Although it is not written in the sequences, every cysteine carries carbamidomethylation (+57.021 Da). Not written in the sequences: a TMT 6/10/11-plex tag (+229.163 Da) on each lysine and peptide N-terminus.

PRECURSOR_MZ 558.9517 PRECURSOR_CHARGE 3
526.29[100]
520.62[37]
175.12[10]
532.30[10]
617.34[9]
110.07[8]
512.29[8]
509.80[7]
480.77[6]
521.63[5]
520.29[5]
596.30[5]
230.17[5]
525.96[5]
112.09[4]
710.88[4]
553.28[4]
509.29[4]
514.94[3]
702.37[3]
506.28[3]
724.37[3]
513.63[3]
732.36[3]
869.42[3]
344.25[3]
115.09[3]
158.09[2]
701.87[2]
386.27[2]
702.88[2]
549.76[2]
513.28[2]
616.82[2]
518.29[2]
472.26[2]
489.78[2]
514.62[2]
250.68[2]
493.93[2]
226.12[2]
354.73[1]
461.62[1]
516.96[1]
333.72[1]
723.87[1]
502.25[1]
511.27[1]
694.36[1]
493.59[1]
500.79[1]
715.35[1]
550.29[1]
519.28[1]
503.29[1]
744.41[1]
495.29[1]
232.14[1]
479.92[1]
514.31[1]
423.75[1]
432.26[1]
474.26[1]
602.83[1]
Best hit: RPS[Phospho]RHDNSAIGR - 99%
Modifications: phosphorylation on S3
Formula: C62[13C]4H113N25[15N]O23P
Calculated mass: 1673.8314 Da
Precursor mass error: +1.1 ppm
Share of listed intensity explained: 52%
Bond coverage: 7 of 11
Organism: Mus musculus
Order not fixed by the main ion series: P2-R4, S8-I10
Assignments: y1 +R (175.12) | y2 +G (232.14) | y5 +SAI (503.29) | y6 +N (617.34) | y7 +D (732.36) | y8 +H (869.42) | b1 +R (386.27) | y1-NH3 (158.09) | y11-H3PO4(2+) (596.30) | b4-H3PO4(2+) (354.73) | b6-H3PO4(2+) (480.77) | b9-H3PO4(2+) (616.82) | prec-H3PO4(3+) (526.29) | prec-NH3(3+) (553.28) | Imm-H (110.07) | Imm-R-NH3 (112.09) | tag ion (230.17)

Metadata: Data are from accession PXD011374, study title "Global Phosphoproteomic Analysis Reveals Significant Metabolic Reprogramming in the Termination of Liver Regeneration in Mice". The analysed material came from Mus musculus. Recorded for this sample: material: liver; extract: phosphopeptides (IMAC enrichment). Proteins were proteolysed with trypsin. Spectra were acquired by HCD fragmentation; the instrument was Q Exactive Plus.